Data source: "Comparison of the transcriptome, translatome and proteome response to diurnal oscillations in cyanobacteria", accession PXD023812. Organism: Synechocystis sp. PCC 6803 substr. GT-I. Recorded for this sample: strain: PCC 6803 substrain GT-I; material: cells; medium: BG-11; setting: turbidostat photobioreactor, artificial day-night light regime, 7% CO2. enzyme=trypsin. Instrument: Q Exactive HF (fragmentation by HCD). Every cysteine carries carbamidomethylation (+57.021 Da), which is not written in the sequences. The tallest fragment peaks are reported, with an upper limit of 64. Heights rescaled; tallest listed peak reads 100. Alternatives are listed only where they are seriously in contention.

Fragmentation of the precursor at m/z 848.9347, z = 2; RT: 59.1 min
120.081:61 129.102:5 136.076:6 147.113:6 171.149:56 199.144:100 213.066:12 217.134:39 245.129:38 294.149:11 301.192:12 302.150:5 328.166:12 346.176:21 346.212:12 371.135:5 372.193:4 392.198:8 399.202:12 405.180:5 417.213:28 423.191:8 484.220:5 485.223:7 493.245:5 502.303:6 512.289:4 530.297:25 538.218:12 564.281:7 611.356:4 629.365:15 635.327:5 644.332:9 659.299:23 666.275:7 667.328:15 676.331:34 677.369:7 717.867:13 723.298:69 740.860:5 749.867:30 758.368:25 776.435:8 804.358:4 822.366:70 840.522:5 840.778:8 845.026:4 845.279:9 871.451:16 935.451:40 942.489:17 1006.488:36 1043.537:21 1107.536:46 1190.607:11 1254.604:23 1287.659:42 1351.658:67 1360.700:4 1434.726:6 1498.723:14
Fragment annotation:
y1 +K	147.113
y2 +M(ox)	294.149
y3 +E	423.191
y4 +D	538.218
y5 +Q	666.275
y6 +G	723.298
y7 +V	822.366
y8 +I	935.451
y9 +A	1006.488
y10 +T	1107.536
y11 +F	1254.604
y12 +P	1351.658
y12²⁺	676.331
y13 +F	1498.723
y13²⁺	749.867
b2 +VV	199.144
b3 +F	346.212
y1-H2O	129.102
y3-H2O	405.180
y6-CH4SO	659.299
y7-CH4SO	758.368
y7-H2O	804.358
y8-CH4SO	871.451
y9-CH4SO	942.489
y10-CH4SO	1043.537
y11-CH4SO	1190.607
y12-CH4SO	1287.659
y12-CH4SO²⁺	644.332
y12-H2O²⁺	667.328
y13-CH4SO	1434.726
y13-CH4SO²⁺	717.867
y13-H2O²⁺	740.860
a2	171.149
FP-CO internal	217.134
FP internal	245.129
PFT-H2O internal	328.166
PFT internal	346.176
FPF internal	392.198
PFTA internal	417.213
FPFT internal	493.245
PFTAI internal	530.297
PFTAIV internal	629.365
Imm-F	120.081
Best candidate: VVFPFTAIVGQDEM(ox)K (prob. 99%)
Molecular formula: C78H121N17O23S; Precursor mass error: +0.4 ppm; Backbone bonds with an ion: 13 of 14; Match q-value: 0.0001; Source protein: Magnesium-chelatase subunit ChlI (chlI, P51634); Observed mass: 1695.855 Da; Order not shown by the fragments: none